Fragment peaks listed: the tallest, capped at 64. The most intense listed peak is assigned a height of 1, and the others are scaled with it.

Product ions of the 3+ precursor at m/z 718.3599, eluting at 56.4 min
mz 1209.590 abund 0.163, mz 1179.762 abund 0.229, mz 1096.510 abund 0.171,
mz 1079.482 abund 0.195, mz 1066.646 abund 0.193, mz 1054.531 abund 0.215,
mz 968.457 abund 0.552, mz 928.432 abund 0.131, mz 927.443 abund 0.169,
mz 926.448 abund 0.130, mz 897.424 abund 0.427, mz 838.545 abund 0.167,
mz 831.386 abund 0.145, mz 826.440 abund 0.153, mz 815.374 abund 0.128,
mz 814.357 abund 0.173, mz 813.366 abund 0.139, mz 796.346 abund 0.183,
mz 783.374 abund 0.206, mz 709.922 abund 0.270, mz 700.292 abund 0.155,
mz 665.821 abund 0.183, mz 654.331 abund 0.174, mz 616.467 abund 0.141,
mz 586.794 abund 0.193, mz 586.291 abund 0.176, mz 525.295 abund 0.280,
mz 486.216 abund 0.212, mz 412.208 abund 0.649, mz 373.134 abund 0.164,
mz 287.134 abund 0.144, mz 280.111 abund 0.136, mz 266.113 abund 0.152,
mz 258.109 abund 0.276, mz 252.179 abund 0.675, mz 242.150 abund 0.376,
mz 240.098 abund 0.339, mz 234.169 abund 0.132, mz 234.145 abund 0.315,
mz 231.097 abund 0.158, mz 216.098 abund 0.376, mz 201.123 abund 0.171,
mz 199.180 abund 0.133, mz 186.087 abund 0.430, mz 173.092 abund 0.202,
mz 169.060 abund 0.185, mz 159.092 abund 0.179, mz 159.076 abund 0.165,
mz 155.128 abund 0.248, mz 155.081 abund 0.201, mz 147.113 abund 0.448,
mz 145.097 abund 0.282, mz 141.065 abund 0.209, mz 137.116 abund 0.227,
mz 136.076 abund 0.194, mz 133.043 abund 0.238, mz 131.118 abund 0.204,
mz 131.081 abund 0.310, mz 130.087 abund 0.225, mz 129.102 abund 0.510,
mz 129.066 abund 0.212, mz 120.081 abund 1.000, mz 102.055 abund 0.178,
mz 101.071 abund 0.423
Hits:
1. ANTESQSLILQANEELC(+57.02)PK(+8.01) - confident, 99%
Modifications: carbamidomethylation on C17 and a heavy SILAC label on K19
Elemental formula: C83[13C]6H149N23[15N]2O34S
Calculated mass: 2152.0561 Da
Bonds covered: 13 of 18
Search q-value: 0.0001
Protein: Bifunctional 3'-5' exonuclease/ATP-dependent helicase WRN (WRN, Q14191)
Observed mass: 2152.058 Da
Residues whose order the peaks leave open: A1-N2, E4-L8
Peak identities:
252.179	y2
412.208	y3
968.457	y8
186.087	b2
897.424	y7
101.071	Imm-Q
525.295	y4
155.128	y1
133.043	Imm-C(cam)
137.116	y1-H2O
486.216	int NEEL
783.374	y6
1079.482	y9-NH3
169.060	b2-NH3
102.055	Imm-E
654.331	y5
814.357	b8-NH3
1096.510	y9
927.443	b9-NH3
373.134	int NEE
1209.590	y10
700.292	b7-H2O
831.386	b8
287.134	b3
813.366	b8-H2O
234.169	y2-H2O
926.448	b9-H2O

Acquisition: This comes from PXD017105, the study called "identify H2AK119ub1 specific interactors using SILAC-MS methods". Source organism: Homo sapiens. The sample: strain: HEK293T; material: nuclear extract pull-down; extract: mononucleosome pull-down, in-gel digest; bait: H2AK119ub1 mononucleosome and unmodified H2A mononucleosome mixed. Protease for the digest: trypsin. Fragmentation was carried out by HCD, with Q Exactive as the instrument.